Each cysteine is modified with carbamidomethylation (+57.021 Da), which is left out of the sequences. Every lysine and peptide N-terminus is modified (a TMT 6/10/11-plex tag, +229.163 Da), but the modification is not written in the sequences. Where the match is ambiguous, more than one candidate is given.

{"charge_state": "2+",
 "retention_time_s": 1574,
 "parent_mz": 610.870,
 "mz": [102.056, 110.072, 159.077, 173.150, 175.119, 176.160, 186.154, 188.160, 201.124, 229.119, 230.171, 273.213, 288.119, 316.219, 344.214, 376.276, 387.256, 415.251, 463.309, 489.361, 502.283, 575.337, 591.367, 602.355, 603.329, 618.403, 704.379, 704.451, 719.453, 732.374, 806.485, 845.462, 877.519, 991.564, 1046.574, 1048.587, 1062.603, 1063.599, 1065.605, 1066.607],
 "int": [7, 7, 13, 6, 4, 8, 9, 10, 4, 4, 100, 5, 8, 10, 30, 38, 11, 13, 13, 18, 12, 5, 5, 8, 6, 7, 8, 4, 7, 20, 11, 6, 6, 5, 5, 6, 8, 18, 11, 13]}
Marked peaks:
mz,ion
230.171,tag ion
376.276,y1
344.214,b1
732.374,b5
489.361,y2
159.077,int AS
415.251,b2
502.283,b3
387.256,a2
806.485,y5
316.219,a1
704.379,a5
602.355,precursor-NH3++
102.056,E immonium
719.453,y4
618.403,y3
603.329,b4
845.462,b6
877.519,y6
575.337,a4
Possible identities:
1) NASTELK	almost certain, 99%
Intensity explained: 68%
Backbone bonds with an ion: 6 of 6
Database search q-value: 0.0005
Neutral mass: 1219.725 Da
Stretches of unproven order: none

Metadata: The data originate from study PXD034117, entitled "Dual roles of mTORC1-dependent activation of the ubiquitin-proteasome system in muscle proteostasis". Species sampled: Mus musculus. Conditions of this sample: material: skeletal muscle. Digestion of the proteins employed trypsin. MS instrument: Q Exactive HF.